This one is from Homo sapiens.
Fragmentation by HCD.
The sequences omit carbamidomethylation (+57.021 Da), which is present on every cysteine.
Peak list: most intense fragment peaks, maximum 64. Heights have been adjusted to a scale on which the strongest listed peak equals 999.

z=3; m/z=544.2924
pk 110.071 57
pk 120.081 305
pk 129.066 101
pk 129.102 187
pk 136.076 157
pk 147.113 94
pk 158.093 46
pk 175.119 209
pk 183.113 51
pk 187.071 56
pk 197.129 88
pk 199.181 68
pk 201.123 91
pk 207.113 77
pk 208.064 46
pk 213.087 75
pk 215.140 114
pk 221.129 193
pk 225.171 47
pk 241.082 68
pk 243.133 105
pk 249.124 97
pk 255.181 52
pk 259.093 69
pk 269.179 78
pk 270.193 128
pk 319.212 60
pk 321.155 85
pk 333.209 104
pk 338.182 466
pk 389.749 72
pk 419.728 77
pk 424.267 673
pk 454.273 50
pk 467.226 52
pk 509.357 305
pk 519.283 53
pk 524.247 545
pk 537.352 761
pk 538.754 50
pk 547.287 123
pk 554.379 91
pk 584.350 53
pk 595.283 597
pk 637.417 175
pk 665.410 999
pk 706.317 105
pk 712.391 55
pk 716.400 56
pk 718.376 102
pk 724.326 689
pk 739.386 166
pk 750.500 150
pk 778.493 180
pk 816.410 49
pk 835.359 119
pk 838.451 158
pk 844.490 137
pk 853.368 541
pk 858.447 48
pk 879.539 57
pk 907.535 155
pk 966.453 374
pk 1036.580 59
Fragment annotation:
175.119  y1 +R
338.182  y2 +Y
467.226  y3 +E
524.247  y4 +G
595.283  y5 +A
724.326  y6 +E
853.368  y7 +E
966.453  y8 +L
270.193  b2 +RL
424.267  b4 +PG
537.352  b5 +I
269.179  b5++
665.410  b6 +Q
333.209  b6++
778.493  b7 +L
389.749  b7++
907.535  b8 +E
454.273  b8++
1036.580  b9 +E
158.093  y1-NH3
321.155  y2-NH3
706.317  y6-H2O
835.359  y7-H2O
538.754  y9-H2O++
509.357  a5
637.417  a6
750.500  a7
879.539  a8
129.066  internal AG
187.071  internal GE
215.140  internal LE-CO
241.082  internal EE-H2O
243.133  internal LE
259.093  internal EE
136.076  Imm-Y
Best match: RLPGIQLEEAGEYR [almost certain]
Modifications: none
Molecular formula: C71H115N21O23
Calculated monoisotopic mass: 1629.8475 Da
Explained intensity: 76%
Bonds covered: 11 of 13
Protein: Natural cytotoxicity triggering receptor 3 ligand 1 (NCR3LG1, Q68D85)
Residues: 108-121
Organism: Homo sapiens
Precursor neutral mass: 1629.855 Da